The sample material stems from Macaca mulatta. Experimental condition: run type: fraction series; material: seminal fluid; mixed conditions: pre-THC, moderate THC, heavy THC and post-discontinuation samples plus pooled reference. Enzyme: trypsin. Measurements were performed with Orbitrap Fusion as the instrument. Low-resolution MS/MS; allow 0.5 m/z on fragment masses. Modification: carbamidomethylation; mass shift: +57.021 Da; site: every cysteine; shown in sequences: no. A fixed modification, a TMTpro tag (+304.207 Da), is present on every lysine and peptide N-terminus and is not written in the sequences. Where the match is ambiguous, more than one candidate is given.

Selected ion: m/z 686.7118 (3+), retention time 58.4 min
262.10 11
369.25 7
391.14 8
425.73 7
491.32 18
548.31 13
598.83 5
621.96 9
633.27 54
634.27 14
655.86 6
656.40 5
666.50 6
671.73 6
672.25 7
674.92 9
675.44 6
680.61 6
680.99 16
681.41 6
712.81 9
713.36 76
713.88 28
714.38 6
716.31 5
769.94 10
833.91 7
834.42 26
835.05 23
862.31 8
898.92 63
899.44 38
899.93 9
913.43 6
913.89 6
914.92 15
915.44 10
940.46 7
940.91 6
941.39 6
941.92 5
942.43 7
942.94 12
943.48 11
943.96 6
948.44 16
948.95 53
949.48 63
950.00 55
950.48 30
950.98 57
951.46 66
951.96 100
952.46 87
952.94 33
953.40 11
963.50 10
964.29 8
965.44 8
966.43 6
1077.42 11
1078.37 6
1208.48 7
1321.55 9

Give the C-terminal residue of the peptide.
Residue: arginine (R).

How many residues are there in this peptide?
Residues: 12.

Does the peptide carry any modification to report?
The answer is no.

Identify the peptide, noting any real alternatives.
KLMNTNDLEESR - 99%

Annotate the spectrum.
y2	262.10
b1 2+	369.25
y3	391.14
b2 2+	425.73
b3 2+	491.32
b4 2+	548.31
b5 2+	598.83
y5	633.27
y5 13C	634.27
b6 2+	655.86
prec-H2O 3+	680.99
b7 2+	713.36
b8 2+	769.94
b9 2+	834.42
y7	862.31
b10 2+	898.92
b11 2+	942.94
y8	963.50
y9	1077.42
y9 13C	1078.37
y10	1208.48
y11	1321.55

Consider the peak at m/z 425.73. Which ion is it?
The peak at m/z 425.73 is the ion b2 2+, which here means the first 2 residues (KL), charge 2+.